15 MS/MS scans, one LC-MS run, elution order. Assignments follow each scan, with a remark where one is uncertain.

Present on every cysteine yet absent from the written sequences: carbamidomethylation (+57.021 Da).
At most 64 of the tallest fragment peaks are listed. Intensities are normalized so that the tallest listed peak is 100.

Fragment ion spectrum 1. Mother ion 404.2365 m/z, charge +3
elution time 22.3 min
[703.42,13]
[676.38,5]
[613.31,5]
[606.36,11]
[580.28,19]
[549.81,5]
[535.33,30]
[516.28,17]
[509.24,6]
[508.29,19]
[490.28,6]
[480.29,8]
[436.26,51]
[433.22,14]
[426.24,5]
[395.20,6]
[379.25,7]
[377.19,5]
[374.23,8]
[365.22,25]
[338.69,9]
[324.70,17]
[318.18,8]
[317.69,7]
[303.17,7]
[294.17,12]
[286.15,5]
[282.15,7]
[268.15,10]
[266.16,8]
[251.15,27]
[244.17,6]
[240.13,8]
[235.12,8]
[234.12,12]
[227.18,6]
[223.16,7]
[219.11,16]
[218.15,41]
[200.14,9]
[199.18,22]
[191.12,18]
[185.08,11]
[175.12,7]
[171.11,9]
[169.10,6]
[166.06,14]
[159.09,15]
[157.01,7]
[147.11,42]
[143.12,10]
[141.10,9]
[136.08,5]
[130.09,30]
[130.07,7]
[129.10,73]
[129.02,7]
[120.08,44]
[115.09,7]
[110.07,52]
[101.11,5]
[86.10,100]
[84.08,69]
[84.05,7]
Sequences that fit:
- LHKEPAVAFAK - 0.99
PTMs: none | Formula: C57H91N15O14 | Theoretical neutral mass: 1209.6870 Da | Precursor mass error: +0.6 ppm | Protein match: Uncharacterized protein (zgc:154075, A0A8P4G6Q0) | Location: 92-102 | Precursor neutral mass: 1209.688 Da
Matched peaks:
mz,ion
147.11,y1
218.15,y2
365.22,y3
436.26,y4
535.33,y5
606.36,y6
703.42,y7
251.15,b2
379.25,b3
508.29,b4
303.17,b5^2+
676.38,b6
338.69,b6^2+
129.10,y1-H2O
130.09,y1-NH3
200.14,y2-H2O
490.28,b4-H2O
294.17,b5-H2O^2+
223.16,a2
480.29,a4
141.10,internal PA-CO
143.12,internal AV-CO
169.10,internal PA
171.11,internal AV
191.12,internal AF-CO
219.11,internal AF
266.16,internal HK
318.18,internal VAF
377.19,internal HKE-H2O
395.20,internal HKE
426.24,internal KEPA
84.05,imm(E-H2O)
84.08,imm(K-NH3)
86.10,imm(L/I)
101.11,imm(K)
110.07,imm(H)
120.08,imm(F)

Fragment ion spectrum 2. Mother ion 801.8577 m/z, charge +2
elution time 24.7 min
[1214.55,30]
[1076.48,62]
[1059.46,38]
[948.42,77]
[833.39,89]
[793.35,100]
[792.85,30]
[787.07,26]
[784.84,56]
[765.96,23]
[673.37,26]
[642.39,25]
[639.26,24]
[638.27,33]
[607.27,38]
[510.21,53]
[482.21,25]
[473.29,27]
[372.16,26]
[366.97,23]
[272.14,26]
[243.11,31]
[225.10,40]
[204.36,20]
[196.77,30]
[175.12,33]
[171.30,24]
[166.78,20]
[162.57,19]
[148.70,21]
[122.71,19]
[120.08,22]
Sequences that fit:
- QNFHQDCEAAINR - 0.99
PTMs: only the fixed ones | Formula: C65H99N23O23S | Theoretical neutral mass: 1601.7005 Da | Precursor mass error: +0.2 ppm | Protein match: Ferritin (LOC127351862, A0A8C4I394) | Location: 8-20 | Precursor neutral mass: 1601.701 Da
Matched peaks:
mz,ion
175.12,y1
473.29,y4
673.37,y6
833.39,y7
948.42,y8
1076.48,y9
607.27,y10^2+
243.11,b2
272.14,y2-NH3
1059.46,y9-NH3
225.10,b2-H2O
372.16,b3-H2O
510.21,b4-NH3
638.27,b5-NH3
792.85,precursor-H2O^2+
793.35,precursor-NH3^2+
120.08,imm(F)

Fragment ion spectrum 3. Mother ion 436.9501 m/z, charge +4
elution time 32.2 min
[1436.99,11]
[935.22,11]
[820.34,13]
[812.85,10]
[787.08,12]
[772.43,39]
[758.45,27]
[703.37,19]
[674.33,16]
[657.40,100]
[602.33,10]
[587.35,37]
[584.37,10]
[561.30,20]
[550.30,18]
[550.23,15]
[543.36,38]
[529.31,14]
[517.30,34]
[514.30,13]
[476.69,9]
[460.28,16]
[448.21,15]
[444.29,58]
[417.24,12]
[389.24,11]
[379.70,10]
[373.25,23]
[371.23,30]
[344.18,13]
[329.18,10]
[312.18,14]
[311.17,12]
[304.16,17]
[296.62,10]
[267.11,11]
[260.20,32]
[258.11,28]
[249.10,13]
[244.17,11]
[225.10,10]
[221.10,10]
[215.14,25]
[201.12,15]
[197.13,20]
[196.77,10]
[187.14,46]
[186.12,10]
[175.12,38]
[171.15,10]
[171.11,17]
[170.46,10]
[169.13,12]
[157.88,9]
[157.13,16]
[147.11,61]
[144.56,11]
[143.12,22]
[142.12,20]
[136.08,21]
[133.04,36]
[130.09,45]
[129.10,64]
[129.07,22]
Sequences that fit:
- VEHGEMHCFTGAEIK - 0.90
PTMs: only the fixed ones | Formula: C74H113N21O24S2 | Theoretical neutral mass: 1743.7709 Da | Precursor mass error: +0.2 ppm | Protein match: C2H2-type domain-containing protein (si:ch211-198a12.6, A0A8P4G6D4) | Location: 83-97 | Precursor neutral mass: 1743.771 Da
Matched peaks:
mz,ion
147.11,y1
260.20,y2
389.24,y3
460.28,y4
517.30,y5
820.34,b7
129.10,y1-H2O
130.09,y1-NH3
371.23,y3-H2O
201.12,a2
133.04,imm(C(cam))
Likely interfering peptide: LTNVAVVR, 2+, precursor 436.27. Ions: y1 175.12, b2 215.14, b3 329.18, y3 373.25, y4 444.29, y5 543.36, y6 657.40, y7 758.45

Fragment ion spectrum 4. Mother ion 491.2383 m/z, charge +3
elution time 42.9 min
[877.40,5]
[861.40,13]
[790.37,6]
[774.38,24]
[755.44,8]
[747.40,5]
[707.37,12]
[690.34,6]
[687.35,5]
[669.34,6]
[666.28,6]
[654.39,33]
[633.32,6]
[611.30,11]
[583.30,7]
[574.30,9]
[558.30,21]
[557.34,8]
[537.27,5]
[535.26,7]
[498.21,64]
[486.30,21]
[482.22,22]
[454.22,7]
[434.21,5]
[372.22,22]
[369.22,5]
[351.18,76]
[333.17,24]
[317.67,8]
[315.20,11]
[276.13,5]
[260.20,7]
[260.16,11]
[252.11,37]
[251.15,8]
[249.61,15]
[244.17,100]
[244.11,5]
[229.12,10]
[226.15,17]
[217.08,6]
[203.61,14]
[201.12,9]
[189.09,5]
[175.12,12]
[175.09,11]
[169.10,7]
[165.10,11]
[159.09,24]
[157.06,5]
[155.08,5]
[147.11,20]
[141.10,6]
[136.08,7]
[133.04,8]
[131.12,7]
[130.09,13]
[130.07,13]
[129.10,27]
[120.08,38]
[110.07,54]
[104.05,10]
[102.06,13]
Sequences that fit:
- HNVM[+15.9949]ISSEWGAPK - 0.99
PTMs: oxidation on M4 | Formula: C64H98N18O20S | Theoretical neutral mass: 1470.6925 Da | Precursor mass error: +0.4 ppm | Protein match: Methanethiol oxidase (selenbp1, A0A8C4DN00) | Location: 211-223 | Precursor neutral mass: 1470.693 Da
Matched peaks:
mz,ion
147.11,y1
244.17,y2
315.20,y3
372.22,y4
558.30,y5
687.35,y6
774.38,y7
861.40,y8
252.11,b2
351.18,b3
498.21,b4
249.61,b4^2+
611.30,b5
129.10,y1-H2O
130.09,y1-NH3
226.15,y2-H2O
669.34,y6-H2O
333.17,b3-H2O
434.21,b4-CH4SO
583.30,a5
141.10,internal AP-CO
169.10,internal AP
189.09,internal SE-CO
201.12,internal IS
217.08,internal SE
244.11,internal WG
102.06,imm(E)
104.05,imm(M)
110.07,imm(H)
159.09,imm(W)

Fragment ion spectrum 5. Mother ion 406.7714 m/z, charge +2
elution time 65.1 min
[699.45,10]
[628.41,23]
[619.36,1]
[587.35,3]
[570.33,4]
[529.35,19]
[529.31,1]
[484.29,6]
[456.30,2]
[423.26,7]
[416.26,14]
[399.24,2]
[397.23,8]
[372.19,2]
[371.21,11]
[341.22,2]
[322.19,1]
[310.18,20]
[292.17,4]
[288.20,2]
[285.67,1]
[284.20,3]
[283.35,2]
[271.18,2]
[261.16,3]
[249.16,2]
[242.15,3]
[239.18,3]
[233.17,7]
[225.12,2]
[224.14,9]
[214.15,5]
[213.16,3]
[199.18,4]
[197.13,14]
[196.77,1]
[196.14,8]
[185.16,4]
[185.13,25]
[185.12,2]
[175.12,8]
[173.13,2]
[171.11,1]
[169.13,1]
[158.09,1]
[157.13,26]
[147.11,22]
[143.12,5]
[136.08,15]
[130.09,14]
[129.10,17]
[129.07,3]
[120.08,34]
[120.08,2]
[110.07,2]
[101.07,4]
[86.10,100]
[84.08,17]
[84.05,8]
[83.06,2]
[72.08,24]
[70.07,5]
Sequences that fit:
- LAVLQIR - 0.95
PTMs: none | Formula: C37H69N11O9 | Theoretical neutral mass: 811.5280 Da | Precursor mass error: +0.3 ppm | Precursor neutral mass: 811.528 Da
Matched peaks:
mz,ion
175.12,y1
288.20,y2
416.26,y3
529.35,y4
628.41,y5
699.45,y6
185.13,b2
284.20,b3
158.09,y1-NH3
271.18,y2-NH3
399.24,y3-NH3
157.13,a2
143.12,internal AV-CO
171.11,internal AV
185.16,internal VL-CO
213.16,internal VL
214.15,internal LQ-CO
242.15,internal LQ
341.22,internal VLQ
72.08,imm(V)
84.05,imm(Q-NH3)
86.10,imm(L/I)
101.07,imm(Q)

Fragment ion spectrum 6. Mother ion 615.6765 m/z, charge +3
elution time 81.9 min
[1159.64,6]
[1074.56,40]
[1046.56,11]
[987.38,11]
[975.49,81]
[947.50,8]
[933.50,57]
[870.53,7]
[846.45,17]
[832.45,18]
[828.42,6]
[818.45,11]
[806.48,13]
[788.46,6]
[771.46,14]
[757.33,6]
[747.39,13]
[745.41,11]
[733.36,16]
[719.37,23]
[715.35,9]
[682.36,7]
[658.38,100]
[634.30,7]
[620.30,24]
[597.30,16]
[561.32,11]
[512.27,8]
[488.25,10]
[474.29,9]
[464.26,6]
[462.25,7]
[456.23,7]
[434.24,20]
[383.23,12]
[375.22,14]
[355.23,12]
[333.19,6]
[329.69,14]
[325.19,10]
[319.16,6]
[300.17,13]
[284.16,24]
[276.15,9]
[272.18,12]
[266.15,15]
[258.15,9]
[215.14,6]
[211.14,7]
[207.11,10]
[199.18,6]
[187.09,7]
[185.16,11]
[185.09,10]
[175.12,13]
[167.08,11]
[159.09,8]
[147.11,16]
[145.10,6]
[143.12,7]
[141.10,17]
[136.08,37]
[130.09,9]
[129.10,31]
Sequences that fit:
- FSARPSSLEVIPSVVEK - 0.99
PTMs: none | Formula: C83H137N21O26 | Theoretical neutral mass: 1844.0044 Da | Precursor mass error: +1.8 ppm | Protein match: 2-hydroxyacyl-CoA lyase 1 (hacl1, A0A8C4H8H5) | Location: 127-143 | Precursor neutral mass: 1844.008 Da
Matched peaks:
mz,ion
147.11,y1
276.15,y2
375.22,y3
474.29,y4
561.32,y5
658.38,y6
329.69,y6^2+
771.46,y7
870.53,y8
462.25,b4
733.36,b7
846.45,b8
975.49,b9
488.25,b9^2+
1074.56,b10
129.10,y1-H2O
130.09,y1-NH3
258.15,y2-H2O
715.35,b7-H2O
207.11,a2
818.45,a8
947.50,a9
1046.56,a10
167.08,internal PS-H2O
185.09,internal PS
211.14,internal IP
266.15,internal PSV-H2O
284.16,internal PSV
383.23,internal PSVV
512.27,internal PSVVE

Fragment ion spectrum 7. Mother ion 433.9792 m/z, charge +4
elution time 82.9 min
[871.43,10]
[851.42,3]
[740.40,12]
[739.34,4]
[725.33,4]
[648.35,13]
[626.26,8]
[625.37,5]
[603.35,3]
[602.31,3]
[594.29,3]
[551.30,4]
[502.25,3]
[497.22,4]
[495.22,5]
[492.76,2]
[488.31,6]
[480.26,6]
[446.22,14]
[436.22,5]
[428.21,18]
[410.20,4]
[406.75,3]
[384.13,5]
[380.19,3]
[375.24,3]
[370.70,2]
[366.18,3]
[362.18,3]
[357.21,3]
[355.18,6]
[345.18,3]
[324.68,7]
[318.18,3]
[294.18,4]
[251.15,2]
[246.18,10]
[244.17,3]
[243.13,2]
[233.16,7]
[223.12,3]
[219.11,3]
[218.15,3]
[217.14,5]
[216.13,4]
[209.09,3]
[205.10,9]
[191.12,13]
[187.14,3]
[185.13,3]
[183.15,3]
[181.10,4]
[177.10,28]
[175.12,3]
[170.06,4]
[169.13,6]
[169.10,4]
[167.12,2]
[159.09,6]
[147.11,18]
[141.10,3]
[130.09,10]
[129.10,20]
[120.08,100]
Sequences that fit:
- KSETVGFIMDHLEVK - 0.99
PTMs: none | Formula: C77H125N19O24S | Theoretical neutral mass: 1731.8866 Da | Precursor mass error: +0.7 ppm | Protein match: Medium-chain acyl-CoA ligase ACSF2, mitochondrial (acsf2, A0A8C4DG55) | Location: 423-437 | Precursor neutral mass: 1731.888 Da
Matched peaks:
mz,ion
147.11,y1
246.18,y2
488.31,y4
625.37,y5
740.40,y6
370.70,y6^2+
871.43,y7
436.22,y7^2+
492.76,y8^2+
216.13,b2
345.18,b3
446.22,b4
602.31,b6
129.10,y1-H2O
130.09,y1-NH3
357.21,y3-H2O
428.21,b4-H2O
177.10,internal GF-CO
205.10,internal GF
243.13,internal LE
251.15,internal HL
318.18,internal GFI
362.18,internal HLE-H2O
366.18,internal DHL
380.19,internal HLE
384.13,internal MDH
495.22,internal DHLE
497.22,internal IMDH
120.08,imm(F)

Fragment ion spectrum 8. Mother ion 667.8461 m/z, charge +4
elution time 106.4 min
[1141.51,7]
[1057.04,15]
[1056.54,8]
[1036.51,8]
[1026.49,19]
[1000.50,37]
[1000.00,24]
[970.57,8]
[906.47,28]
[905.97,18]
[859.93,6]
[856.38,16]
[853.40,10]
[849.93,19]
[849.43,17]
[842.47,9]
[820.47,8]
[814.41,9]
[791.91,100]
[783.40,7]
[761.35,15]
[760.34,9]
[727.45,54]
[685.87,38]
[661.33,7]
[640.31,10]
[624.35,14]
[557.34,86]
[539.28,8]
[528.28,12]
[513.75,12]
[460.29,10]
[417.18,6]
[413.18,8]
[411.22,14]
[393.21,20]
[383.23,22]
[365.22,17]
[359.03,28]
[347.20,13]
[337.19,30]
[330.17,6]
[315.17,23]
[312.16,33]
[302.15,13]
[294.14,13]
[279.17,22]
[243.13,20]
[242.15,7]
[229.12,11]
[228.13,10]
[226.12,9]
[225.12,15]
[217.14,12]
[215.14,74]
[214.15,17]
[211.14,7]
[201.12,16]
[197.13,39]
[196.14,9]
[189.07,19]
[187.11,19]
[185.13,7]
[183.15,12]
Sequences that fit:
- ELSVQLGMLDPDERDKDGLPLTAR - 0.99
PTMs: none | Formula: C113H190N32O40S | Theoretical neutral mass: 2667.3538 Da | Precursor mass error: +0.6 ppm | Precursor neutral mass: 2667.355 Da
Matched peaks:
mz,ion
347.20,y3
460.29,y4
557.34,y5
279.17,y5^2+
727.45,y7
842.47,y8
970.57,y9
685.87,y12^2+
791.91,y14^2+
528.28,y14^3+
849.43,y15^2+
905.97,y16^2+
1000.00,y18^2+
1056.54,y19^2+
243.13,b2
330.17,b3
783.40,y14-NH3^2+
225.12,b2-H2O
312.16,b3-H2O
411.22,b4-H2O
539.28,b5-H2O
215.14,a2
183.15,internal LP-CO
187.11,internal SV
189.07,internal GM
201.12,internal LS
211.14,internal LP
214.15,internal QL-CO
228.13,internal VQ
229.12,internal LD
242.15,internal QL
302.15,internal LGM
315.17,internal SVQ
383.23,internal PLTA
417.18,internal GMLD
849.93,y15^2+ isotope
906.47,y16^2+ isotope
1000.50,y18^2+ isotope
1057.04,y19^2+ isotope
Likely interfering peptide: AAQKPQPVFPSPEQMLFDHEFTK, 4+, precursor 668.83. Ions: b6 624.35, y5 661.33, b8 820.47, y8 1036.51

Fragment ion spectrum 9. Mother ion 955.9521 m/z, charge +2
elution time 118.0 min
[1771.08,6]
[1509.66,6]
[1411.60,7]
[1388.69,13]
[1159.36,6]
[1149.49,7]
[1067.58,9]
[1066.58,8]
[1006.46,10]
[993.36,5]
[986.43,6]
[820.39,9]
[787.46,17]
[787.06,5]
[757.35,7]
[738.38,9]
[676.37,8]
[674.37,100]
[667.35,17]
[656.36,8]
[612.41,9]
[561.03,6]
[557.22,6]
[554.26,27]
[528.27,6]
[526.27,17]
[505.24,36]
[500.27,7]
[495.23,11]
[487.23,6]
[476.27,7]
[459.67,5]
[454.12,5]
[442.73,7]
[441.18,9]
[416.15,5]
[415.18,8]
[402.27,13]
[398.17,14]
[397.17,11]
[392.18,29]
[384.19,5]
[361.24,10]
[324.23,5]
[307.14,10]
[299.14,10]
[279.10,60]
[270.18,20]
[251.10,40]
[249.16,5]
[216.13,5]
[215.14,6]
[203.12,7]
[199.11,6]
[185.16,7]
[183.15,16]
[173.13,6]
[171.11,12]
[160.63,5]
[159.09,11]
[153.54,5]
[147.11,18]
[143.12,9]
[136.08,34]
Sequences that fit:
- DYLMGDNSDIIPTDTIK - 0.99
PTMs: none | Formula: C82H131N19O31S | Theoretical neutral mass: 1909.8979 Da | Precursor mass error: -4.3 ppm | Protein match: Uricase (uox, A0A8C4IAE6) | Location: 51-67 | Precursor neutral mass: 1909.890 Da
Matched peaks:
mz,ion
147.11,y1
361.24,y3
476.27,y4
674.37,y6
787.46,y7
1388.69,y13
279.10,b2
392.18,b3
656.36,y6-H2O
993.36,b9-H2O
251.10,a2
171.11,internal PT-CO
199.11,internal PT
215.14,internal TI
324.23,internal IIP
415.18,internal PTDT
528.27,internal PTDTI
136.08,imm(Y)

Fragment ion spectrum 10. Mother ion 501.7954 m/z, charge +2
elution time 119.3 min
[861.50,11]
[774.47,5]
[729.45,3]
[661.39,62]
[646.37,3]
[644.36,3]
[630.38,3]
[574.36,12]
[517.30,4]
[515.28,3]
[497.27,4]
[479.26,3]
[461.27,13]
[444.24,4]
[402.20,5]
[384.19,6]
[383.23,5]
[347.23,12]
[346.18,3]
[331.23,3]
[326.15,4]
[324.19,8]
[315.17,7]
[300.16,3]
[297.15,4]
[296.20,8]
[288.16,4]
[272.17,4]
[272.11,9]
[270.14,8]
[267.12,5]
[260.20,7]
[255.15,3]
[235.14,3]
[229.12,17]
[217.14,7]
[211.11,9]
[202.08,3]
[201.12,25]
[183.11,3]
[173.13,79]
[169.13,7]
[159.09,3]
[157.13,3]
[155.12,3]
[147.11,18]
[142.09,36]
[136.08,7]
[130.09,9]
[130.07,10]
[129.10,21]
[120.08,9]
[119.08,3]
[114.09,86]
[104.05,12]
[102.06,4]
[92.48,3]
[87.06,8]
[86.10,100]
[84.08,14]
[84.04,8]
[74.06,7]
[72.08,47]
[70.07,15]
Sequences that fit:
- [+42.0106]-VSLSLNSLK - 0.99
PTMs: acetylation on the N-terminus | Formula: C44H79N11O15 | Theoretical neutral mass: 1001.5757 Da | Precursor mass error: +0.5 ppm | Protein match: Acyl-coenzyme A thioesterase 13 (acot13, A0A8P4KM54) | Location: 2-10 | Precursor neutral mass: 1001.576 Da
Matched peaks:
mz,ion
147.11,y1
260.20,y2
347.23,y3
461.27,y4
574.36,y5
661.39,y6
774.47,y7
861.50,y8
142.09,b1
229.12,b2
129.10,y1-H2O
130.09,y1-NH3
444.24,y4-NH3
644.36,y6-NH3
211.11,b2-H2O
324.19,b3-H2O
114.09,a1
201.12,a2
202.08,internal NS
270.14,internal SLS-H2O
288.16,internal SLS
297.15,internal SLN-H2O
315.17,internal SLN
402.20,internal SLNS
72.08,imm(V)
84.08,imm(K-NH3)
86.10,imm(L/I)
87.06,imm(N)

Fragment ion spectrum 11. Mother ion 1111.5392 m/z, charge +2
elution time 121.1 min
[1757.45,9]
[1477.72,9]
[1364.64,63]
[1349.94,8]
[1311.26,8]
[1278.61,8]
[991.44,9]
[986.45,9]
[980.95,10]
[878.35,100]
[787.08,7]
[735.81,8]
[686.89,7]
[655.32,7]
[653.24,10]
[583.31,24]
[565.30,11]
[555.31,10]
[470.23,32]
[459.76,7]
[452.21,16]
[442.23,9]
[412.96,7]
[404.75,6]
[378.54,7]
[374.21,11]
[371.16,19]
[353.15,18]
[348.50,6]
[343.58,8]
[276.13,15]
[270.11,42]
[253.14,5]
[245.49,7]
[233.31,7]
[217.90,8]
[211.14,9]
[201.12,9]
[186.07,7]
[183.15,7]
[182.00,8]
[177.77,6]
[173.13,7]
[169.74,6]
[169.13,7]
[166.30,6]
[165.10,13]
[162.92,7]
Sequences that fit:
- FQPGDTVIPLYIPQCGECK - 0.90
PTMs: only the fixed ones | Formula: C99H152N24O30S2 | Theoretical neutral mass: 2221.0548 Da | Precursor mass error: +4.1 ppm | Precursor neutral mass: 2221.064 Da
Matched peaks:
mz,ion
653.24,y5
878.35,y7
991.44,y8
1364.64,y11
1477.72,y12
276.13,b2
270.11,internal PGD
371.16,internal PGDT
374.21,internal PLY
470.23,internal PGDTV
583.31,internal PGDTVI

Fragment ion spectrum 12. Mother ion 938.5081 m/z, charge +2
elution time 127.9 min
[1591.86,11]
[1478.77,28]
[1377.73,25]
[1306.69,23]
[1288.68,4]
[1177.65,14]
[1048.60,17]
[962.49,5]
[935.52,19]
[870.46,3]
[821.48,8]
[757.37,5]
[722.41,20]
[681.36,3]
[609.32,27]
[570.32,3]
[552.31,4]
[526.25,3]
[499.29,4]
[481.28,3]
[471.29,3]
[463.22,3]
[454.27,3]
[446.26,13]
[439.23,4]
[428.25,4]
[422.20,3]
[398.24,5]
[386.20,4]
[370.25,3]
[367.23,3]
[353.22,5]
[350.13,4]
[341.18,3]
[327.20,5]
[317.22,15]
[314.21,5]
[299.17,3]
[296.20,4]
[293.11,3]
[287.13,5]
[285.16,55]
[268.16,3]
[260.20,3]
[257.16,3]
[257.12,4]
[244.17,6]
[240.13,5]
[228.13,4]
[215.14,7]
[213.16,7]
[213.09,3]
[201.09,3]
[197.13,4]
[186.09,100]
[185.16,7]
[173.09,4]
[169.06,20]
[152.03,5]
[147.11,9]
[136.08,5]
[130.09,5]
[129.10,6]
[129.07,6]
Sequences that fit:
- GQVLTAEELNVLYEGIK - 0.99
PTMs: none | Formula: C84H138N20O28 | Theoretical neutral mass: 1874.9989 Da | Precursor mass error: +1.4 ppm | Precursor neutral mass: 1875.002 Da
Matched peaks:
mz,ion
147.11,y1
260.20,y2
317.22,y3
446.26,y4
609.32,y5
722.41,y6
821.48,y7
935.52,y8
1048.60,y9
1177.65,y10
1306.69,y11
1377.73,y12
1478.77,y13
1591.86,y14
186.09,b2
285.16,b3
398.24,b4
499.29,b5
570.32,b6
129.10,y1-H2O
130.09,y1-NH3
428.25,y4-H2O
1288.68,y11-H2O
169.06,b2-NH3
481.28,b5-H2O
552.31,b6-H2O
681.36,b7-H2O
257.16,a3
370.25,a4
471.29,a5
173.09,internal TA
185.16,internal VL-CO
197.13,internal LT-H2O
201.09,internal AE
213.16,internal VL
215.14,internal LT
228.13,internal QV
293.11,internal YE
296.20,internal VLT-H2O
314.21,internal VLT
327.20,internal LNV
350.13,internal YEG
463.22,internal LYEG
136.08,imm(Y)

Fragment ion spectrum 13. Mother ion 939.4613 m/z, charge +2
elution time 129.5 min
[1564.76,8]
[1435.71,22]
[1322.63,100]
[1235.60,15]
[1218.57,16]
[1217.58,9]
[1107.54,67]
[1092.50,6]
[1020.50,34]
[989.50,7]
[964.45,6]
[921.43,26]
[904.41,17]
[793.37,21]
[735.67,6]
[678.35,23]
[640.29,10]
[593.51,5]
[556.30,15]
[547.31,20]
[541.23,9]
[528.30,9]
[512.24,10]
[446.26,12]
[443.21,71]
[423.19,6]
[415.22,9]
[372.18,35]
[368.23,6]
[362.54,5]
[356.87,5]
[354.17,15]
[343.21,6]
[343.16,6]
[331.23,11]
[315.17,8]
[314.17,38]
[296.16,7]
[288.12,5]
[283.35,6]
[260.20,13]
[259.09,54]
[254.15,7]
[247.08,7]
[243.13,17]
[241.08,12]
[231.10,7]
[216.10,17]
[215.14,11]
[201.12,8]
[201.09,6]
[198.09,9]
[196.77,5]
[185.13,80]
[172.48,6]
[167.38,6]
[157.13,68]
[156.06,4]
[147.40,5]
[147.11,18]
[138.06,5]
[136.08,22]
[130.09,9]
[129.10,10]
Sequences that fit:
- ALEEISQSVQDMTDALK - 0.99
PTMs: none | Formula: C78H132N20O31S | Theoretical neutral mass: 1876.9088 Da | Precursor mass error: -0.4 ppm | Protein match: Indoleamine 2,3-dioxygenase 1 (ido1, A0A8C4HA77) | Location: 201-217 | Precursor neutral mass: 1876.908 Da
Matched peaks:
mz,ion
147.11,y1
260.20,y2
331.23,y3
446.26,y4
547.31,y5
678.35,y6
793.37,y7
921.43,y8
1020.50,y9
1107.54,y10
1235.60,y11
1322.63,y12
1435.71,y13
1564.76,y14
185.13,b2
314.17,b3
443.21,b4
556.30,b5
129.10,y1-H2O
130.09,y1-NH3
904.41,y8-NH3
1217.58,y11-H2O
1218.57,y11-NH3
296.16,b3-H2O
157.13,a2
415.22,a4
528.30,a5
198.09,internal SQ-H2O
201.12,internal IS
215.14,internal LE-CO
216.10,internal SQ
231.10,internal EE-CO
241.08,internal EE-H2O
243.13,internal LE
247.08,internal DM
259.09,internal EE
288.12,internal TDA
315.17,internal QSV
343.16,internal VQD
354.17,internal LEE-H2O
372.18,internal LEE

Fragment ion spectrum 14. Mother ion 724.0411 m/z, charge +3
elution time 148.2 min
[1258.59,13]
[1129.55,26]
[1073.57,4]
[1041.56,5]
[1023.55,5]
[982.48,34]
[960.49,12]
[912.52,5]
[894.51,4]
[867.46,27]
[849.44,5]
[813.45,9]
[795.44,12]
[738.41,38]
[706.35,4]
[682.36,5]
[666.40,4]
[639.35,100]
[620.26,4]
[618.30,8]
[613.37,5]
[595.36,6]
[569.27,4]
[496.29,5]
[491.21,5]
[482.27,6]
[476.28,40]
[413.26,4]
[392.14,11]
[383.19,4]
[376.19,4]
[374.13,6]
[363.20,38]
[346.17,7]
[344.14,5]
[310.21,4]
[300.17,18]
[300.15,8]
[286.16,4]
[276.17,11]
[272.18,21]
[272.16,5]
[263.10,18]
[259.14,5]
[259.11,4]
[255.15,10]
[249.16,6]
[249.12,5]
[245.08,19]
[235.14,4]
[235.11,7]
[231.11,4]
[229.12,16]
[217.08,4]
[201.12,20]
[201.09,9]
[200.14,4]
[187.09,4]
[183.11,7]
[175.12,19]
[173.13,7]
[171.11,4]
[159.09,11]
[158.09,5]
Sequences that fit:
- WLLTVAEVEFDEVYLSTR - 0.99
PTMs: none | Formula: C101H152N22O31 | Theoretical neutral mass: 2169.0994 Da | Precursor mass error: +1.0 ppm | Protein match: Glutathione S-transferase (gsta.1, A0A8C4DC55) | Location: 21-38 | Precursor neutral mass: 2169.101 Da
Matched peaks:
mz,ion
175.12,y1
276.17,y2
363.20,y3
476.28,y4
639.35,y5
738.41,y6
867.46,y7
982.48,y8
1129.55,y9
1258.59,y10
300.17,b2
413.26,b3
613.37,b5
813.45,b7
912.52,b8
1041.56,b9
158.09,y1-NH3
259.14,y2-NH3
346.17,y3-NH3
849.44,y7-H2O
496.29,b4-H2O
595.36,b5-H2O
666.40,b6-H2O
795.44,b7-H2O
894.51,b8-H2O
1023.55,b9-H2O
272.18,a2
171.11,internal VA
173.13,internal TV-CO
183.11,internal TV-H2O
201.09,internal AE
201.12,internal TV
217.08,internal DE-CO
229.12,internal EV
235.11,internal FD-CO
245.08,internal DE
263.10,internal FD
272.16,internal TVA
300.15,internal VAE
344.14,internal DEV
374.13,internal EFD-H2O
376.19,internal VEF
392.14,internal EFD
491.21,internal VEFD
159.09,imm(W)

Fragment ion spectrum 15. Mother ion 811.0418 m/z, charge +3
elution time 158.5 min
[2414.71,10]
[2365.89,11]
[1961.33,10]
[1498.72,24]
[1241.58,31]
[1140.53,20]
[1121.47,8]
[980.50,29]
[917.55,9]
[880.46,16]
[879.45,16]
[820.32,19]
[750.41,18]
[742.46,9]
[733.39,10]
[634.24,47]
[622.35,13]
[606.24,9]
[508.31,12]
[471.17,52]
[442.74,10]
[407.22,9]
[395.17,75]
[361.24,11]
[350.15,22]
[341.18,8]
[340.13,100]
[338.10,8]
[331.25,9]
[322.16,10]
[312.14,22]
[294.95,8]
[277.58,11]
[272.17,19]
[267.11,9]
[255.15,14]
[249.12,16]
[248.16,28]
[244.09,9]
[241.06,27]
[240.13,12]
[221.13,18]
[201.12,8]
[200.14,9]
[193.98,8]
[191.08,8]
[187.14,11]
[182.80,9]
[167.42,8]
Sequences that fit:
- TLDHSEGMSVALSSVQEDADSPR - 0.60
Precursor neutral mass: 2430.104 Da
Matched peaks:
mz,ion
272.17,y2
395.17,y7^2+
1241.58,b12
255.15,y2-NH3
187.14,a2

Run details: The origin of the sample is Dicentrarchus labrax. Experimental condition: material: liver; time: 85 days of feeding. The peptides come from proteins digested with trypsin. Run on Q Exactive.